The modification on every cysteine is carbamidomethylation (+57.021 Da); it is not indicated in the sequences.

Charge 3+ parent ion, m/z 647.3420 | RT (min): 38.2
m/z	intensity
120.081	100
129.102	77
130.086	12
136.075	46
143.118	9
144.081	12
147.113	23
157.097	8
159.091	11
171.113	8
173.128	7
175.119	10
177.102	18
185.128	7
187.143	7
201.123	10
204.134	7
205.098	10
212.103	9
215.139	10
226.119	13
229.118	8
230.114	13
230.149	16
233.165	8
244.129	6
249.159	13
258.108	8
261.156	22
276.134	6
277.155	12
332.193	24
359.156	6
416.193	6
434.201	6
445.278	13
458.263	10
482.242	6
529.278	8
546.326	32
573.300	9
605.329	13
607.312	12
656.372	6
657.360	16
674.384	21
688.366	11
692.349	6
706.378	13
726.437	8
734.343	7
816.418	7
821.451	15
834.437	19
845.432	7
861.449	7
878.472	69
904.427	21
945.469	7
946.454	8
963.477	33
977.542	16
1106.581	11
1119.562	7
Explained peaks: 120.081 (imm(F)), 129.102 (y1-H2O), 130.086 (y1-NH3), 147.113 (y1), 157.097 (int VG), 177.102 (int GF-CO), 185.128 (int LA), 187.143 (int TL-CO), 201.123 (int ID-CO), 205.098 (int GF), 212.103 (int TQ-H2O), 215.139 (int TL), 229.118 (int ID), 230.114 (int TQ), 230.149 (b2), 244.129 (y2-NH3), 258.108 (int QE), 261.156 (y2), 276.134 (int FQ), 332.193 (y3), 359.156 (int TQE), 434.201 (int GFQT), 445.278 (y4), 458.263 (b4), 482.242 (b8++), 546.326 (y5), 605.329 (b5), 656.372 (y6-H2O), 657.360 (y6-NH3), 674.384 (y6), 688.366 (b6-H2O), 706.378 (b6), 816.418 (b7-H2O), 821.451 (y7), 834.437 (b7), 861.449 (y8-NH3), 878.472 (y8), 945.469 (b8-H2O), 946.454 (b8-NH3), 963.477 (b8), 977.542 (y9), 1106.581 (y10), 1119.562 (b10)
Putative peptide: TKIDFTQEVGFQTLANK - 0.99
Mods: none
Precursor error: -0.5 ppm
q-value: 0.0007

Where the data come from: The enzyme used for digestion was trypsin. Spectra from Q Exactive HF, fragmentation method HCD.